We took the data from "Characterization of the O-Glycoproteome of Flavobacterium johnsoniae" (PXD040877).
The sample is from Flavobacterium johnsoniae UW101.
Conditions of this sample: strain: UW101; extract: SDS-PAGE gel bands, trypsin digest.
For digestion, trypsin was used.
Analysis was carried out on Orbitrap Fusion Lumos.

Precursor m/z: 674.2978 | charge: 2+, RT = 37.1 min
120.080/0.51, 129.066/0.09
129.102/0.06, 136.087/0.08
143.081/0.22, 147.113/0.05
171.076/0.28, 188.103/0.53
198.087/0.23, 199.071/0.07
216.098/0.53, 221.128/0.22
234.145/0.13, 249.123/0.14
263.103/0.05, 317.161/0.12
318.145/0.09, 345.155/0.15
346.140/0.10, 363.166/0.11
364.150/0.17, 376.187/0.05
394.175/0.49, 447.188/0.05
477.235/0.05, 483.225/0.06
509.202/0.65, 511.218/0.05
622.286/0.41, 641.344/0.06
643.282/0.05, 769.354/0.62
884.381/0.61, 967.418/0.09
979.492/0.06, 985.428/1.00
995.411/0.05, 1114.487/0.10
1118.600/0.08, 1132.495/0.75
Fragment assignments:
  147.113 y1 +K
  234.145 y2 +S
  394.175 y3 +C(cam)
  509.202 y4 +D
  622.286 y5 +I
  769.354 y6 +F
  884.381 y7 +D
  985.428 y8 +T
  1132.495 y9 +F
  216.098 b2 +NT
  363.166 b3 +F
  129.102 y1-H2O
  967.418 y8-H2O
  1114.487 y9-H2O
  198.087 b2-H2O
  199.071 b2-NH3
  345.155 b3-H2O
  346.140 b3-NH3
  447.188 b4-NH3
  188.103 a2
  221.128 int(TF-CO)
  249.123 int(TF)
  263.103 int(DF)
  364.150 int(FTD)
  376.187 int(DFI)
  477.235 int(TDFI)
  511.218 int(FTDF)
  120.080 imm(F)
Putative peptide: NTFTDFIDC(cam)SK
Certainty: 99%
Modified residues: carbamidomethylation on C9 | Monoisotopic mass: 1346.5813 Da | Mass error: -0.2 ppm | Explained intensity: 86% | Bond coverage: 9 of 10 | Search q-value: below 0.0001 | Protein match: Proline-specific endopeptidase (Fjoh_2556, A5FGU1) | Species: Flavobacterium johnsoniae